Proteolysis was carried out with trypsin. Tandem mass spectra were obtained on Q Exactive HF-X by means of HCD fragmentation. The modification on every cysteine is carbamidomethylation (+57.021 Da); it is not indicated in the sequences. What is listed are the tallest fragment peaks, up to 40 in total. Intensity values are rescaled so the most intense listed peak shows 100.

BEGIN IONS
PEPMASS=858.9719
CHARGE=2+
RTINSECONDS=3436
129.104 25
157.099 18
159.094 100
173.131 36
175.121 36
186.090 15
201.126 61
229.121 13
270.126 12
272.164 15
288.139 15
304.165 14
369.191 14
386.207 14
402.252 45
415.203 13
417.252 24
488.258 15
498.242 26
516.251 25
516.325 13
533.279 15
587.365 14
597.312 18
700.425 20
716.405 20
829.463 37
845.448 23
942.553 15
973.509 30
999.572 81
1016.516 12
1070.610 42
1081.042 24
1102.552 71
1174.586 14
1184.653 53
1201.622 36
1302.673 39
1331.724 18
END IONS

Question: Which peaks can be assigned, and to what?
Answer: y1 +R = 175.121, y4 +GGI = 402.252, y7 +NAI = 700.425, y8 +E = 829.463, y9 +L = 942.553, y10 +G = 999.572, y11 +A = 1070.610, y12 +N = 1184.653, y13 +F = 1331.724, b2 +SL = 201.126, b3 +A = 272.164, b4 +N = 386.207, b5 +F = 533.279, b5-17 = 516.251, a2 = 173.131, AN internal = 186.090

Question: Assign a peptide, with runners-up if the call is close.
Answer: SLANFNAGLENAIGGIR
Confidence in the match: near certain

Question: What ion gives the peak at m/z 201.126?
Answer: That's b2 at m/z 201.126, in other words the first 2 residues (SL), charge 1+.

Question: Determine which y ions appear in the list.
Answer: y1, y4, y7, y8, y9, y10, y11, y12 and y13.

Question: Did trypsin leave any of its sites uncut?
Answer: Missed sites: 0.

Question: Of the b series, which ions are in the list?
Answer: b2, b3, b4 and b5.